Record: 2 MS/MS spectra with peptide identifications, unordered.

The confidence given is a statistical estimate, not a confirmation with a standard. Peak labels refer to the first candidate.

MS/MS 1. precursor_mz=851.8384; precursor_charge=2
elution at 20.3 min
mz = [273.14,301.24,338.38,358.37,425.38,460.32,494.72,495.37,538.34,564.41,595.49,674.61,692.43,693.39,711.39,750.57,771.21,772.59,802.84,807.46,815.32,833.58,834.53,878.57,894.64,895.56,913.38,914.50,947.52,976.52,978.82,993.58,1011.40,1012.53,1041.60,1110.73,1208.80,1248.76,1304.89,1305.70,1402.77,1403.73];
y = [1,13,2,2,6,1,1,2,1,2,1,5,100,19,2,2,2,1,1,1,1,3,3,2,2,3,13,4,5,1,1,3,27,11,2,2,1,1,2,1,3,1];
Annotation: 425.38 y3, 595.49 y5, 692.43 y6, 894.64 y8, 1402.77 y12, 301.24 b2, 495.37 b4, 1011.40 b8, 1110.73 y10-H3PO4, 564.41 b5-H3PO4, 711.39 b6-H3PO4, 878.57 b7-H2O, 913.38 b8-H3PO4, 993.58 b8-H2O, 693.39 y6 isotope, 914.50 b8-H3PO4 isotope, 1012.53 b8 isotope, 1403.73 y12 isotope
Possible sequences:
  YHGHS[Phospho]M[Oxidation]SDPGISYR (firm, 98%)
Elemental formula: C69H100N21O26PS
Precursor error: +0.9 ppm

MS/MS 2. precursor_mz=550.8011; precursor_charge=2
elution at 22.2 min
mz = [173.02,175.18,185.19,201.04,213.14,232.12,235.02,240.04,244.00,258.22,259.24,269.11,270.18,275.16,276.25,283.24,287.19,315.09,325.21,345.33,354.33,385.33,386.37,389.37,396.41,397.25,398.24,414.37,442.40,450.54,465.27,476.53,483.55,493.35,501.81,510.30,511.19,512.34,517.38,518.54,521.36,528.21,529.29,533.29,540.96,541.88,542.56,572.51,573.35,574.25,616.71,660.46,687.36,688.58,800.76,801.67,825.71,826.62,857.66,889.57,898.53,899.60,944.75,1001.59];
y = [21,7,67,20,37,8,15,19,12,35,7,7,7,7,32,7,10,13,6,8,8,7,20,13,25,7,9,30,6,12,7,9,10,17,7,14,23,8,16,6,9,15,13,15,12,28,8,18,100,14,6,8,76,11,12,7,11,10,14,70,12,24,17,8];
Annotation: 276.25 y2, 389.37 y3, 476.53 y4, 573.35 y5, 287.19 y5 2+, 687.36 y6, 800.76 y7, 857.66 y8, 944.75 y9, 1001.59 y10, 244.00 b3, 414.37 b5, 528.21 b6, 825.71 b9, 258.22 y2-H2O, 283.24 b4-H2O, 396.41 b5-H2O, 510.30 b6-H2O, 541.88 precursor-H2O 2+, 397.25 b5-H2O isotope, 574.25 y5 isotope, 801.67 y7 isotope
Possible sequences:
  VGSGLNPSIQ[Deamidated]K (good, 90%)
Elemental formula: C47H81N13O17
Precursor error: +0.3 ppm

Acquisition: Source species: Mus musculus. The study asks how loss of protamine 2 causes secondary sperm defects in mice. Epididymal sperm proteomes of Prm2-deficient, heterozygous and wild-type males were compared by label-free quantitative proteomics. Peptides were generated by digestion with trypsin. MS instrument: LTQ Orbitrap Elite | fragmentation: CID. Fragments were measured at unit resolution, so match them within 0.5 m/z.